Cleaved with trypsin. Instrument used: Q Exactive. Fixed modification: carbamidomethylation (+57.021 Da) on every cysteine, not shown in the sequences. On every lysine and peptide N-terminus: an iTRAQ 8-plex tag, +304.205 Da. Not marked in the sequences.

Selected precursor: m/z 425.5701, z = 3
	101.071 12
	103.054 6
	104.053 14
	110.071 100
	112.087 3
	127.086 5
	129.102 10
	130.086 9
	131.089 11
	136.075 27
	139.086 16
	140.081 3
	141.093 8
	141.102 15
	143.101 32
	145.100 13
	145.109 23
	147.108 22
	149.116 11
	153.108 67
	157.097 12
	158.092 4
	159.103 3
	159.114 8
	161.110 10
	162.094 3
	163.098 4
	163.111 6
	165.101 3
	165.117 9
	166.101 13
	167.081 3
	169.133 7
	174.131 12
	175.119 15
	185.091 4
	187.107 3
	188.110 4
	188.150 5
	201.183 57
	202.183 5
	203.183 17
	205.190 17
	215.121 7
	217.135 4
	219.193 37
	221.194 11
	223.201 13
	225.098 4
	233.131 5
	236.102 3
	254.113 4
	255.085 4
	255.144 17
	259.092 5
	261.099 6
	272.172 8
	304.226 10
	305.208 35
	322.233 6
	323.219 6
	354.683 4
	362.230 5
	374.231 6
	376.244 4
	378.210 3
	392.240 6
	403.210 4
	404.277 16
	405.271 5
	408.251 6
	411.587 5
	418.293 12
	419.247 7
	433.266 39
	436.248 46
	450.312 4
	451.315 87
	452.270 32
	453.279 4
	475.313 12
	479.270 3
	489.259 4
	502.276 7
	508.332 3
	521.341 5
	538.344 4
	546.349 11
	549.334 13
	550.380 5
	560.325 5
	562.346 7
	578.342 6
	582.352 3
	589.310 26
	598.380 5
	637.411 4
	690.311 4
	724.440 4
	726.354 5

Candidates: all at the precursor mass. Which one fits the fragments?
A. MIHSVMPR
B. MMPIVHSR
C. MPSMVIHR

Answer: A, MIHSVMPR. b and y ion matches: 7 for A, 2 for B and 2 for C.

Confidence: 99%
Annotation:
175.119 y1
272.172 y2
403.210 y3
502.276 y4
589.310 y5
436.248 b1
549.334 b2
158.092 y1-NH3
255.144 y2-NH3
354.683 y6-H2O²⁺
378.210 b4-H2O²⁺
408.251 a1
521.341 a2
104.053 imm(M)
110.071 imm(H)
112.087 imm(R-NH3)
305.208 tag ion